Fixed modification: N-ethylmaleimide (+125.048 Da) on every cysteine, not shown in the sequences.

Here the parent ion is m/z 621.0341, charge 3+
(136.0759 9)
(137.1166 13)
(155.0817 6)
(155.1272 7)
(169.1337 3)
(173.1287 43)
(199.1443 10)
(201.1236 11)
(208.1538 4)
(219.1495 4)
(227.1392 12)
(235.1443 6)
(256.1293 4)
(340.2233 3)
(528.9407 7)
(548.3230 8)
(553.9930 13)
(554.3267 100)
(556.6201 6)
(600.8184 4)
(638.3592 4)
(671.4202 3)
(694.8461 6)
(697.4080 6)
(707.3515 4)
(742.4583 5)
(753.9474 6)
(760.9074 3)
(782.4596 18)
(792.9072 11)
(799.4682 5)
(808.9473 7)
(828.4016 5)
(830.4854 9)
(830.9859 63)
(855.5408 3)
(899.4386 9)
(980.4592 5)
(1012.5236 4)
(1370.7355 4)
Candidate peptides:
  SIPGLTER[+10.0083]FELFVAK[+8.0142]K[+8.0142]: 0.90
Modifications: a heavy SILAC label on R8, a heavy SILAC label on K15 and a heavy SILAC label on K16; Monoisotopic mass: 1860.0719 Da; Error: +4.6 ppm; Share of listed intensity explained: 59%; Cleavages seen: 5 of 15; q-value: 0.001; Precursor neutral mass: 1860.080 Da
Interpreted peaks: {"y1-H2O": 137.1166, "y1": 155.1272, "a2": 173.1287, "b2": 201.1236, "y14(3+)": 554.3267, "y11(2+)": 697.4080, "y12(2+)": 753.9474, "y13(2+)": 782.4596, "y14(2+)": 830.9859}

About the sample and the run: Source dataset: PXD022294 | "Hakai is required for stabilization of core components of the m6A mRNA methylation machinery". Material from Drosophila melanogaster was analysed. S2R+ cells depleted by dsRNA over 6 days, MG132 for 6 h before RIPA lysis; SILAC heavy/light lysates mixed 1:1, in-gel trypsin digestion, C18 StageTips; LC-MS/MS on Q Exactive Plus, MaxQuant quantification. Conditions of this sample: strain: S2R+; material: cells; silac mix: Hakai knockdown (heavy) vs lacZ control knockdown (light), forward. For digestion, trypsin was used. Spectra from Q Exactive Plus, fragmentation method HCD.